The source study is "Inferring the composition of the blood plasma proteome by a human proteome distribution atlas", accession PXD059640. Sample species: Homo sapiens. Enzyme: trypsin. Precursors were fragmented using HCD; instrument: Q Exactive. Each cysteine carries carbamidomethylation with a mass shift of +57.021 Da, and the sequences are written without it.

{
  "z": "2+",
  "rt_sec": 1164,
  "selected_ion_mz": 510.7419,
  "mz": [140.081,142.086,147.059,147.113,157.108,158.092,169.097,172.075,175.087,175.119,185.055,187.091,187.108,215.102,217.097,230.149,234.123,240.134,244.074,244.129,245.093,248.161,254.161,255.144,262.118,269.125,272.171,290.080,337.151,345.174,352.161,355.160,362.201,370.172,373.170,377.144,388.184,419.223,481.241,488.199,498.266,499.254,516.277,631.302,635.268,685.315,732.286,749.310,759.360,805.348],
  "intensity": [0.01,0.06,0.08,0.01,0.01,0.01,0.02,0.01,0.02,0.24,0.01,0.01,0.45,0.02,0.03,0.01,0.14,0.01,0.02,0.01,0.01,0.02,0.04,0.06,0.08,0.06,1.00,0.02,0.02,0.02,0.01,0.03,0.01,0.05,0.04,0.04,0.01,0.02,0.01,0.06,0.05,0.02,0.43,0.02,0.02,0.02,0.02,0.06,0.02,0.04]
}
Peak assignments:
175.119 y1
272.171 y2
759.360 y6
262.118 b2
377.144 b3
749.310 b6
157.108 y1-18
158.092 y1-17
254.161 y2-18
255.144 y2-17
370.172 y3-17
498.266 y4-17
245.093 b2-17
732.286 b6-17
234.123 a2
244.129 KD internal
355.160 DEK-18 internal
373.170 DEK internal
488.199 DEKD internal
Assignment: NFDEKDPR
Posterior probability: 0.95
Modifications: none
Elemental formula: C43H65N13O16
Error: +2.0 ppm
Bonds covered: 4 of 7
Protein match: Rab GDP dissociation inhibitor beta (GDI2, P50395)
Protein's organism: Homo sapiens